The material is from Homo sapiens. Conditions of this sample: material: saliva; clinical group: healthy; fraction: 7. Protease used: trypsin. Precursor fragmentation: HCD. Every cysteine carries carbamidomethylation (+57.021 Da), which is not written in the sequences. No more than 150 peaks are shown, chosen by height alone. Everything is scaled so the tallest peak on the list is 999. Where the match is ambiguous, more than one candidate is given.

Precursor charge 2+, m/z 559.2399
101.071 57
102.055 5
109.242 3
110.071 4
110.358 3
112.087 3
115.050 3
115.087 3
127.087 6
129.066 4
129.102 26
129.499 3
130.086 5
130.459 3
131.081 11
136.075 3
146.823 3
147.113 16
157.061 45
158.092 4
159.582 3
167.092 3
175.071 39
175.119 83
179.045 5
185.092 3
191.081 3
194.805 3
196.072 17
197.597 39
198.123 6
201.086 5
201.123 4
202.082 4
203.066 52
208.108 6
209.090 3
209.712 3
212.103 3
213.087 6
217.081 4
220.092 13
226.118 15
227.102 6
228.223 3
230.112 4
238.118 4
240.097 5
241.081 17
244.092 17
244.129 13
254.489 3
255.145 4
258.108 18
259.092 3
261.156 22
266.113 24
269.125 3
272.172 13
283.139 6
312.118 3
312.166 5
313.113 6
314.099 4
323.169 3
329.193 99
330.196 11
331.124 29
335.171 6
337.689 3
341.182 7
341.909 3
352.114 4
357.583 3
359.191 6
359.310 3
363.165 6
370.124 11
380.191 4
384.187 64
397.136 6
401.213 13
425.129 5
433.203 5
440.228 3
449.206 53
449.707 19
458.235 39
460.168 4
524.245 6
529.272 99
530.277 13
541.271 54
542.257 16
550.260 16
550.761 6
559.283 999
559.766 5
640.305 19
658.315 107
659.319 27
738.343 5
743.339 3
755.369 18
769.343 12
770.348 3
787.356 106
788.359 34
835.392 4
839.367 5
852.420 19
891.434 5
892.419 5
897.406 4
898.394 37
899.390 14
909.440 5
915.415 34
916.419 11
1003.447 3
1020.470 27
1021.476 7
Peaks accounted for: 175.119 = y1, 272.172 = y2, 329.193 = y3, 458.235 = y4, 529.272 = y5, 658.315 = y6, 787.356 = y7, 915.415 = y8, 203.066 = b2, 331.124 = b3, 460.168 = b4, 158.092 = y1-NH3, 255.145 = y2-NH3, 312.166 = y3-NH3, 440.228 = y4-H2O, 640.305 = y6-H2O, 769.343 = y7-H2O, 897.406 = y8-H2O, 898.394 = y8-NH3, 449.206 = y8-H2O++, 313.113 = b3-H2O, 314.099 = b3-NH3, 175.071 = a2, 201.086 = internal-EA, 230.112 = internal-QE-CO, 240.097 = internal-QE-H2O, 241.081 = internal-EE-H2O, 244.092 = internal-DQ, 258.108 = internal-QE, 259.092 = internal-EE, 101.071 = Q immonium, 102.055 = E immonium, 112.087 = R-NH3 immonium, 330.196 = y3 iso1, 449.707 = y8-H2O++ iso1, 530.277 = y5 iso1, 659.319 = y6 iso1, 770.348 = y7-H2O iso1, 788.359 = y7 iso1, 899.390 = y8-NH3 iso1, 916.419 = y8 iso1
Leading candidate: SDQEEAEGPR, confident
Mods: none | Molecular formula: C43H68N14O21 | Calculated monoisotopic mass: 1116.4683 Da | Error: -2.8 ppm | Species: Homo sapiens | Precursor neutral mass: 1116.465 Da | Residues the ladder does not order: S1-D2